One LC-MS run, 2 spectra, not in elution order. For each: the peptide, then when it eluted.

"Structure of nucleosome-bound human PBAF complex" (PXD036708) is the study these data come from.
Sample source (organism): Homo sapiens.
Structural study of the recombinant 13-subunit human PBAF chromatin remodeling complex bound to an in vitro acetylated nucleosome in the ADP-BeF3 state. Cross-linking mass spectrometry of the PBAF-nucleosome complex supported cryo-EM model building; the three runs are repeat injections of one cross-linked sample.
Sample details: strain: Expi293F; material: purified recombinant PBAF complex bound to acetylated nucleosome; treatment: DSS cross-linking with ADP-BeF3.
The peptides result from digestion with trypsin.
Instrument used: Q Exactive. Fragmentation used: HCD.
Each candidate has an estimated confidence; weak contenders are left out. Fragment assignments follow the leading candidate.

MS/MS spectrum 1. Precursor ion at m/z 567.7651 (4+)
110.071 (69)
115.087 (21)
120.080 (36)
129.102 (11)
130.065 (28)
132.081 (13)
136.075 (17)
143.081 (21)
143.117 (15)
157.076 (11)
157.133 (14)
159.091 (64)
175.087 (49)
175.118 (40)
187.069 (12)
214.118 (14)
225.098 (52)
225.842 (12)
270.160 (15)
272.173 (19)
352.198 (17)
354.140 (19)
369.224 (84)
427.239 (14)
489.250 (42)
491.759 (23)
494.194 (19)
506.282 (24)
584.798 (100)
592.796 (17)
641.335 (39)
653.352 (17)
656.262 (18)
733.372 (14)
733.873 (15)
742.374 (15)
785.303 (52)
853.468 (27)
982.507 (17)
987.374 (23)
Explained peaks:
110.071,imm(H)
120.080,imm(F)
159.091,imm(W)
175.118,y1
187.069,EG internal
225.098,b2
272.173,y2
352.198,y3-NH3
354.140,b3
369.224,y3
427.239,y7^2
489.250,y4-NH3
491.759,y8^2
494.194,b9^2
506.282,y4
584.798,y9^2
641.335,y10^2
653.352,y5
656.262,b7
733.372,y11-H2O^2
733.873,y11-H2O^2+i
742.374,y11^2
785.303,b8
853.468,y7
982.507,y8
987.374,b9
Suggested sequence: SHEGTSGEW[Oxidation]IWESLFHPPR
Assignment confidence: strong
Alternatives: none found
Elution time: 76.9 minutes

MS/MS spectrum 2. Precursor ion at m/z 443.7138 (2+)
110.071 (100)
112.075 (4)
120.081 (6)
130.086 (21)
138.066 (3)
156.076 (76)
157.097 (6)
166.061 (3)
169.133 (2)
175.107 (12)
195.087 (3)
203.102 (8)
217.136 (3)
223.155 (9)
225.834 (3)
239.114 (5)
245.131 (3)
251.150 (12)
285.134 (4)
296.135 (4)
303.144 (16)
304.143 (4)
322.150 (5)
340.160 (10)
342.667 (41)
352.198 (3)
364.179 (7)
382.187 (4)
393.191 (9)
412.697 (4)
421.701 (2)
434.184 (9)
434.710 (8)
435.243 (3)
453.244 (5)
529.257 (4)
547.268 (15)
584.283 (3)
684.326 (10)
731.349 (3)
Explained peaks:
110.071,imm(H)
120.081,imm(F)
138.066,y1-H2O
156.076,y1
175.107,a2
203.102,b2
217.136,LM-CO internal
223.155,HL-CO internal
239.114,TH internal
245.131,LM internal
251.150,HL internal
285.134,y2-H2O
303.144,y2
322.150,b3-H2O
340.160,b3
342.667,y5^2
352.198,THL internal
382.187,HLM internal
393.191,y6^2
434.184,y3
434.710,precursor-H2O^2
453.244,b4
529.257,y4-H2O
547.268,y4
584.283,b5
684.326,y5
731.349,b6
Suggested sequence: TTHLMFH
Assignment confidence: very strong
Alternatives: none found
Elution time: 23.1 minutes